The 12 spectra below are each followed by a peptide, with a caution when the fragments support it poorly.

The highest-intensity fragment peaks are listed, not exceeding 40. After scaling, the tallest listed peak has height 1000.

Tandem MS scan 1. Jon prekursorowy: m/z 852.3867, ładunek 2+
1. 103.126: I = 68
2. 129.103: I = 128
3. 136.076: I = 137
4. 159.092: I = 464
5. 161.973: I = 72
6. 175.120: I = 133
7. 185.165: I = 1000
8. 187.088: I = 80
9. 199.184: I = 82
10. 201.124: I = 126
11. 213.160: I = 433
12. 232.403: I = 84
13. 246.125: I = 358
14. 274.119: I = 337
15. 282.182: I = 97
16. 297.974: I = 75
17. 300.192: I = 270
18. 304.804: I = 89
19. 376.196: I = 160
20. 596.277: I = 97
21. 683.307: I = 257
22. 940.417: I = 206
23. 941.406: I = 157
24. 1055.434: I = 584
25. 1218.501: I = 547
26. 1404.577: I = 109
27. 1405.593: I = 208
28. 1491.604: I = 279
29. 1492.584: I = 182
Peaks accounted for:
  175.120 y1 +R
  376.196 y3 +SN
  596.277 y5 +GY
  683.307 y6 +S
  940.417 y8 +NE[+14.0157]
  1055.434 y9 +D
  1218.501 y10 +Y
  1404.577 y11 +W
  1491.604 y12 +S
  213.160 b2 +VI
  300.192 b3 +S
  282.182 b3-H2O
  185.165 a2
  201.124 IS internal
  246.125 SW-CO internal
  274.119 SW internal
  136.076 immonium Y
  159.092 immonium W
Leading candidate: VISWYDNE[+14.0157]SGYSNR (prob. 0.85)
Mods: methylation on E8 | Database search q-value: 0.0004

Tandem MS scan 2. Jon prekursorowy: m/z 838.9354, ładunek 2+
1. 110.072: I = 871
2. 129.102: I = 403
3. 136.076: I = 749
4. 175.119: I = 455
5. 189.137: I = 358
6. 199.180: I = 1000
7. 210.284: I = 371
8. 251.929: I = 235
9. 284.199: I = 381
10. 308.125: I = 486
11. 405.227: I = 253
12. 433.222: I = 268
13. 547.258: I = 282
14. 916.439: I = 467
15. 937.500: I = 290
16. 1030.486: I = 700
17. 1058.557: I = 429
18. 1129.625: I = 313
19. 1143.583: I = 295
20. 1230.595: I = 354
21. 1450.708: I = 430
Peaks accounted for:
  175.119 y1 +R
  547.258 y4 +E[+14.0157]ND
  916.439 y7 +QQI
  1030.486 y8 +N
  1143.583 y9 +I
  1230.595 y10 +S
  1450.708 y12 +GY
  284.199 b3 +LLG
  199.180 a2
  308.125 GYS internal
  136.076 immonium Y
Leading candidate: LLGYSINQQIE[+14.0157]NDR (prob. 0.55); alternatively LLGYSINQQIEND[+14.0157]R (prob. 0.30)

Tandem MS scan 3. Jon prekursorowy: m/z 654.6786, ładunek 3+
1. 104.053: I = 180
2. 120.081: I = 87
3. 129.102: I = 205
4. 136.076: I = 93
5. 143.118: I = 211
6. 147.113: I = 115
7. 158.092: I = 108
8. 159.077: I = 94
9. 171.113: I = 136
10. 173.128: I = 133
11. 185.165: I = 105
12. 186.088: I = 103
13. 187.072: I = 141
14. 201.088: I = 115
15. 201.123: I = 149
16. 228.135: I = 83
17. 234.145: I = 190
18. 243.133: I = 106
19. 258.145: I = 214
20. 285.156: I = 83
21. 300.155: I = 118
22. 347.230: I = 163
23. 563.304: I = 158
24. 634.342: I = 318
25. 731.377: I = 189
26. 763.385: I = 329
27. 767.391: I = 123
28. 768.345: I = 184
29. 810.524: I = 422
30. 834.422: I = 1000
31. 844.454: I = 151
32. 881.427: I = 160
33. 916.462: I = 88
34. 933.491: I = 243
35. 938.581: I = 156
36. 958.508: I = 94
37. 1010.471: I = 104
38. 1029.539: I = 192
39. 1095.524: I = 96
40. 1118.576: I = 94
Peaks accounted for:
  147.113 y1 +K
  234.145 y2 +S
  347.230 y3 +L
  563.304 y5 +SE
  634.342 y6 +A
  763.385 y7 +E
  834.422 y8 +A
  933.491 y9 +V
  1118.576 y11 +NA
  731.377 b6
  844.454 b7 +I
  958.508 b8 +N
  1029.539 b9 +A
  129.102 y1-H2O
  916.462 y9-NH3
  143.118 AV-CO internal
  158.092 NA-CO internal
  159.077 AS internal
  171.113 AV internal
  173.128 LS-CO internal
  186.088 NA internal
  201.088 AE internal
  201.123 LS internal
  228.135 IN internal
  243.133 EL internal
  285.156 NAV internal
  300.155 VAE internal
  104.053 immonium M
Leading candidate: MNKTE[+14.0157]LINAVAEASELSK (prob. 0.80)

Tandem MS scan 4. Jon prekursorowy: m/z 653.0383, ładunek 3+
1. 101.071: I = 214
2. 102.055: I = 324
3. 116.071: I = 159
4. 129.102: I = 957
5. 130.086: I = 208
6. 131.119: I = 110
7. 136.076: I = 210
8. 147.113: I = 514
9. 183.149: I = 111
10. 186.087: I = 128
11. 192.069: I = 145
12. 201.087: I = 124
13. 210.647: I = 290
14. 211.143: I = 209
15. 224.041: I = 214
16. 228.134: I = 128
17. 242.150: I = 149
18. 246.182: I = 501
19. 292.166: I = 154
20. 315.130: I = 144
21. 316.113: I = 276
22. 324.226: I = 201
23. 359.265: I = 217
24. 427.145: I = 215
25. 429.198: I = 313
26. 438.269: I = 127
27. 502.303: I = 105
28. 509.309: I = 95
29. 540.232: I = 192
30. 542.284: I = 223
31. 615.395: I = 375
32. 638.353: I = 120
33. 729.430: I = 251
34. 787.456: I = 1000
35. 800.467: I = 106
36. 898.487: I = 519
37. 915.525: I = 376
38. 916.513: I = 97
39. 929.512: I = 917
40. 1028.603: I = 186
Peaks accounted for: none made
Leading candidate: unidentified

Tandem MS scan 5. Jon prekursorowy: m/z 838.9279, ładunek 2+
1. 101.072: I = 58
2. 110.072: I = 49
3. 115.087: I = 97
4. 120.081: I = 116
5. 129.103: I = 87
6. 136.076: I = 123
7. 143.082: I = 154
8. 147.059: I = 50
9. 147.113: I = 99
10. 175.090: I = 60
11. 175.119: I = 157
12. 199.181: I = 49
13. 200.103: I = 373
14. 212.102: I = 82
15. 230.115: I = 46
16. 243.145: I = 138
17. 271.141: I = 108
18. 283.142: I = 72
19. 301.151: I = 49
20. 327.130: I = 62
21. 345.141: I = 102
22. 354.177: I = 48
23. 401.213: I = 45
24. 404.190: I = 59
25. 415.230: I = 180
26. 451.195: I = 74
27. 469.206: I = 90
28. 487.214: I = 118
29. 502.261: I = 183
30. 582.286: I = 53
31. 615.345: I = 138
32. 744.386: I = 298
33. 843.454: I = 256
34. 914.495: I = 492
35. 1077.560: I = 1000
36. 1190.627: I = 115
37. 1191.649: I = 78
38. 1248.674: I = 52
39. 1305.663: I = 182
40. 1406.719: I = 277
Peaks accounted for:
  175.119 y1 +R
  415.230 y3 +PE[+14.0157]
  502.261 y4 +S
  615.345 y5 +L
  744.386 y6 +E
  843.454 y7 +V
  914.495 y8 +A
  1077.560 y9 +Y
  1190.627 y10 +I
  1305.663 y11 +D
  1406.719 y12 +T
  143.082 b2 +AA
  200.103 b3 +G
  271.141 b4 +A
  487.214 b6 +TD
  301.151 y2-NH3
  354.177 b5-H2O
  469.206 b6-H2O
  582.286 b7-H2O
  115.087 a2
  243.145 a4
  212.102 GAT-H2O internal
  230.115 GAT internal
  345.141 GATD internal
  136.076 immonium Y
Leading candidate: AAGATDIYAVELSPE[+14.0157]R (prob. 0.90)
Mods: methylation on E15 | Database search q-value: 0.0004

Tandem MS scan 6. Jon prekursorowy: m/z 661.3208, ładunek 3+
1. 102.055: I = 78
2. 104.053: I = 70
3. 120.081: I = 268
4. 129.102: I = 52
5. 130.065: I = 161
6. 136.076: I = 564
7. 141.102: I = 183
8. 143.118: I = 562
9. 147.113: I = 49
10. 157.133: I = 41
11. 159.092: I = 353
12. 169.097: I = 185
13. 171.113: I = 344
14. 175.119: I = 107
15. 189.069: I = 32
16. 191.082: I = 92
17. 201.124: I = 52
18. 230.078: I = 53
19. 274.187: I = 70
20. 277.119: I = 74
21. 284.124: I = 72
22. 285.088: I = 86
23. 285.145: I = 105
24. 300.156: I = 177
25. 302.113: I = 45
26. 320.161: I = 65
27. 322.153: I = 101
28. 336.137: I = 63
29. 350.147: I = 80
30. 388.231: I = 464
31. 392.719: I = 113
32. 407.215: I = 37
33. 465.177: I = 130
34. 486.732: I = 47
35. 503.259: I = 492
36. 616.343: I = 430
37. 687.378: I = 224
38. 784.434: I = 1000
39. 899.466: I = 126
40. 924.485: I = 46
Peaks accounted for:
  175.119 y1 +R
  274.187 y2 +V
  388.231 y3 +N
  503.259 y4 +N[+0.9840]
  616.343 y5 +L
  687.378 y6 +A
  784.434 y7 +P
  392.719 y7++
  899.466 y8 +D
  171.113 b2 +GL
  300.156 b3 +E
  143.118 a2
  141.102 PA-CO internal
  169.097 PA internal
  189.069 MG internal
  230.078 N[+0.9840]N internal
  277.119 EF internal
  284.124 DPA internal
  302.113 WD internal
  320.161 GVY internal
  322.153 YW-CO internal
  336.137 FMG internal
  350.147 YW internal
  465.177 YWD internal
  102.055 immonium E
  104.053 immonium M
  120.081 immonium F
  136.076 immonium Y
  159.092 immonium W
Leading candidate: GLEFMGVYWDPALN[+0.9840]NVR (prob. 0.95)
Mods: deamidation on N14 | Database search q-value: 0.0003

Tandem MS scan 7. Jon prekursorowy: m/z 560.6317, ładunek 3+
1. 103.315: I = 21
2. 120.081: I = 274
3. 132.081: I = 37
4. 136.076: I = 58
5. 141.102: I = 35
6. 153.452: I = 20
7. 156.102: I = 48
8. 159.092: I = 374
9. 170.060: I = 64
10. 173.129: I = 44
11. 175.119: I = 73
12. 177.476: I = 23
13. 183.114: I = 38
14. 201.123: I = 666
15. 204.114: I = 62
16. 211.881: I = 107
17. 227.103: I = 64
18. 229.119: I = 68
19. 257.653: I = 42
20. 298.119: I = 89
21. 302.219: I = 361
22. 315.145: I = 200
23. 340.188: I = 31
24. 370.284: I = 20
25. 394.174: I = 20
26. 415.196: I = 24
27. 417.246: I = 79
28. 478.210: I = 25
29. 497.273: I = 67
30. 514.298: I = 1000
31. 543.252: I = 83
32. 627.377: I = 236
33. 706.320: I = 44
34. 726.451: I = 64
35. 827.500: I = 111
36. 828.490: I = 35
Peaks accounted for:
  175.119 y1 +R
  417.246 y3 +D[+14.0157]I
  514.298 y4 +P
  257.653 y4++
  627.377 y5 +L
  726.451 y6 +V
  827.500 y7 +T
  229.119 b2 +DI
  415.196 b3 +W
  543.252 b4 +Q
  706.320 b5 +Y
  497.273 y4-NH3
  201.123 a2
  227.103 PD[+14.0157] internal
  315.145 WQ internal
  340.188 LPD[+14.0157] internal
  478.210 WQY internal
  120.081 immonium F
  136.076 immonium Y
  159.092 immonium W
Leading candidate: DIWQYFTVLPD[+14.0157]IR (prob. 0.45); alternatively DIWQYFTVLPDIR[+14.0157] (prob. 0.30)

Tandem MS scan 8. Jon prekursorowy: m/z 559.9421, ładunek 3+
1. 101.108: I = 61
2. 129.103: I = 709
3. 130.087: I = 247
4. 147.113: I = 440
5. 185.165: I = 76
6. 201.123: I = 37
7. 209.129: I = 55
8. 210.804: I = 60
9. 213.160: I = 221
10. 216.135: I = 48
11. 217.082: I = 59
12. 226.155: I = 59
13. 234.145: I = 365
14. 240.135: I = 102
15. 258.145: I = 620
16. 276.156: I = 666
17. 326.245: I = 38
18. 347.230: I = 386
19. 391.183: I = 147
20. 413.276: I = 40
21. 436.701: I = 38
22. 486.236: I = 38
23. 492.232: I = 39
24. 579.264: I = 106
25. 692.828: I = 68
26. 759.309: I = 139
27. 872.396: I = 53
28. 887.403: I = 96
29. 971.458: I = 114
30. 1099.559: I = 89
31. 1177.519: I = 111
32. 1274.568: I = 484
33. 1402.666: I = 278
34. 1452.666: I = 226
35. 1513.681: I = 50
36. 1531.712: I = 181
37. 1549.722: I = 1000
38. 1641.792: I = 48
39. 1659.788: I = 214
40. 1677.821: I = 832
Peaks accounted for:
  147.113 y1 +K
  276.156 y2 +E
  391.183 y3 +N[+0.9840]
  492.232 y4 +T
  579.264 y5 +S
  1452.666 y13
  1549.722 y14 +P
  226.155 b2 +KP
  887.403 b8
  1099.559 b10 +LV
  1402.666 b13 +STN[+0.9840]
  1531.712 b14 +E
  129.103 y1-H2O
  130.087 y1-NH3
  258.145 y2-H2O
  209.129 b2-NH3
  692.828 b13-H2O++
  101.108 a1
  1677.821 prec
  185.165 LV-CO internal
  213.160 LV internal
  217.082 TN[+0.9840] internal
Leading candidate: KPGMSRDDLVSTN[+0.9840]EK (prob. 0.99)
Mods: deamidation on N13 | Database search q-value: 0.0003

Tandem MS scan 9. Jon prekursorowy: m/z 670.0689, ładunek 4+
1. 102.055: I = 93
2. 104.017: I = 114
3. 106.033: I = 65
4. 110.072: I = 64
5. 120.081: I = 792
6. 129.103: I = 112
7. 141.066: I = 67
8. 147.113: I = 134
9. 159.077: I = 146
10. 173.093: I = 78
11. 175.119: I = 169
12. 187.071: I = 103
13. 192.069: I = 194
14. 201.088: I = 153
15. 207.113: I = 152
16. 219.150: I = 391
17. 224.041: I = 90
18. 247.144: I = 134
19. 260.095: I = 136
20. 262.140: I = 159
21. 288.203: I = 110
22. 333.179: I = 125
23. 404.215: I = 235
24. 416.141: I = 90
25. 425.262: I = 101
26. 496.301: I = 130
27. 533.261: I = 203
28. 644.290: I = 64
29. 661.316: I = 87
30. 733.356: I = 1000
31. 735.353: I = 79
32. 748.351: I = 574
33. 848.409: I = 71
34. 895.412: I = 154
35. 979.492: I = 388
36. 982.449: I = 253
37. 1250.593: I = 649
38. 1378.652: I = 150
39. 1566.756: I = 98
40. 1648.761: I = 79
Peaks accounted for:
  147.113 y1 +K
  262.140 y2 +D
  333.179 y3 +A
  404.215 y4 +A
  533.261 y5 +E
  661.316 y6 +Q
  748.351 y7 +S
  895.412 y8 +F
  982.449 y9 +S
  187.071 b2 +DA
  416.141 b4 +ND
  1566.756 b14
  848.409 b15++ +E
  129.103 y1-H2O
  644.290 y6-NH3
  1378.652 b12-H2O
  159.077 a2
  173.093 AE-CO internal
  201.088 AE internal
  102.055 immonium E
  110.072 immonium H
  120.081 immonium F
Leading candidate: DANDVC[+71.0371]AHIR[+0.9840]KTVAESFSQEAADK (prob. 0.35)

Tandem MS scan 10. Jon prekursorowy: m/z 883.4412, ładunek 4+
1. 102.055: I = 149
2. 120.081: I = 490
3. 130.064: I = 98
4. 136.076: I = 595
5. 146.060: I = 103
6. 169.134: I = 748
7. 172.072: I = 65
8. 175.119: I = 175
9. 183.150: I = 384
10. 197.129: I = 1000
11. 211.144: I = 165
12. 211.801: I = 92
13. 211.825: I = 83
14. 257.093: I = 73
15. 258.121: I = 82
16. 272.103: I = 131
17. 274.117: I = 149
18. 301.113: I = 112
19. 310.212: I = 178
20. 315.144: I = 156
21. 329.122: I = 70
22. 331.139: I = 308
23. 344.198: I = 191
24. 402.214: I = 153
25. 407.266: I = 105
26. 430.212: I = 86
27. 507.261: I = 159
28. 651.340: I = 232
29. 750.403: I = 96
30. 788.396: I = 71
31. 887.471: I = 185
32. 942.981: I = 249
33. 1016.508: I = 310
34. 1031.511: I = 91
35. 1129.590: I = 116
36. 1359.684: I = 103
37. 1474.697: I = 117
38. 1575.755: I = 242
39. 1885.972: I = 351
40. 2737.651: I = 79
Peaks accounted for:
  175.119 y1 +R
  651.340 y5
  750.403 y6 +V
  887.471 y7 +H
  1016.508 y8 +E
  1129.590 y9 +I
  1359.684 y11 +ET
  1474.697 y12 +D
  1575.755 y13 +T
  788.396 y13++
  942.981 y16++ +PVI
  274.117 b2 +AW[+15.9949]
  331.139 b3 +G
  430.212 b4 +V
  402.214 a4
  169.134 VP-CO internal
  172.072 NG internal
  183.150 PI-CO internal
  197.129 VP internal
  211.144 PI internal
  301.113 ENG internal
  310.212 VPI internal
  407.266 VPIP internal
  102.055 immonium E
  120.081 immonium F
  136.076 immonium Y
Leading candidate: AW[+15.9949]GVPIPVFYAENGEPVITDETIEHVSELFR (prob. 0.40)

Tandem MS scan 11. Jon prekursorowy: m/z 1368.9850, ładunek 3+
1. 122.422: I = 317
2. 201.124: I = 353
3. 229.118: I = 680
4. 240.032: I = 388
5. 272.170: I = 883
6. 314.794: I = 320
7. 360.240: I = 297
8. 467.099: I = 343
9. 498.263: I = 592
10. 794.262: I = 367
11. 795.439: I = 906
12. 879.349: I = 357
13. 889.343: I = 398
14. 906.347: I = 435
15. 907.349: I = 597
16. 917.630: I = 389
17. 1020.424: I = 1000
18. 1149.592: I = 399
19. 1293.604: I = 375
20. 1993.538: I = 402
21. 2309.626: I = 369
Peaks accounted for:
  272.170 y2 +PR
  498.263 y4 +PE
  795.439 y7 +PVT
  229.118 b2 +DL
  201.124 a2
Leading candidate: DLISSLM[+15.9949]NSESAEEEETVQPEVTYEQPKEPVTPEPR as its M+1 isotope (prob. 0.50)

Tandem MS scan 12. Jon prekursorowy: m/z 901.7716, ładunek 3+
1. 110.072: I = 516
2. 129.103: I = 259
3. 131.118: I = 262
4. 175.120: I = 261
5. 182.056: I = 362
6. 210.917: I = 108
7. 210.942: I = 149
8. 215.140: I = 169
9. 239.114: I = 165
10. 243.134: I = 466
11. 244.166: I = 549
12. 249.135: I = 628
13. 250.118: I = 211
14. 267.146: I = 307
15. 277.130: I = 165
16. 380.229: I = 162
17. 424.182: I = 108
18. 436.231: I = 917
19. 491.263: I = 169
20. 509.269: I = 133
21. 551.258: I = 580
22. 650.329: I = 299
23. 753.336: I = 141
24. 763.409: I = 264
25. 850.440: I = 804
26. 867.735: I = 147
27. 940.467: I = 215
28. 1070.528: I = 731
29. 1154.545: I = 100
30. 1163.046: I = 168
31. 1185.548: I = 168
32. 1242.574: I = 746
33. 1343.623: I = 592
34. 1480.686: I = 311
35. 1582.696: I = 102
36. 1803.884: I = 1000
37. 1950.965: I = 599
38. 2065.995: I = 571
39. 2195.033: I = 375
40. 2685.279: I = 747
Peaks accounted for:
  175.120 y1 +R
  436.231 y3 +FN
  551.258 y4 +D
  650.329 y5 +V
  763.409 y6 +L
  850.440 y7 +S
  1070.528 y9 +GY
  1185.548 y10 +D
  1242.574 y11 +G
  1343.623 y12 +T
  1480.686 y13 +H
  940.467 y17++
  1950.965 y18 +A
  2065.995 y19 +D
  2195.033 y20 +E
  267.146 b2 +LH[+15.9949]
  380.229 b3 +L
  509.269 b4 +E
  753.336 b6 +ED
  249.135 b2-H2O
  491.263 b4-H2O
  215.140 LT internal
  239.114 TH internal
  243.134 LE internal
  110.072 immonium H
Leading candidate: LH[+15.9949]LEEDAGKLTHTGDGYSLVDFNR (prob. 0.75)

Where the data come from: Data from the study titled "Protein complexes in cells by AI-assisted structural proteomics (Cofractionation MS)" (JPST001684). The sample was taken from Bacillus subtilis subsp. subtilis str. 168. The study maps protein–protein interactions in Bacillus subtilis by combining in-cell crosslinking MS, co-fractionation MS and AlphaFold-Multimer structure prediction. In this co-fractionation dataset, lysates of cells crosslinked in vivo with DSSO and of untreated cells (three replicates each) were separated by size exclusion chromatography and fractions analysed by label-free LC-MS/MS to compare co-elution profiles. The proteins had been digested by trypsin. What were the spectra measured on? Q Exactive.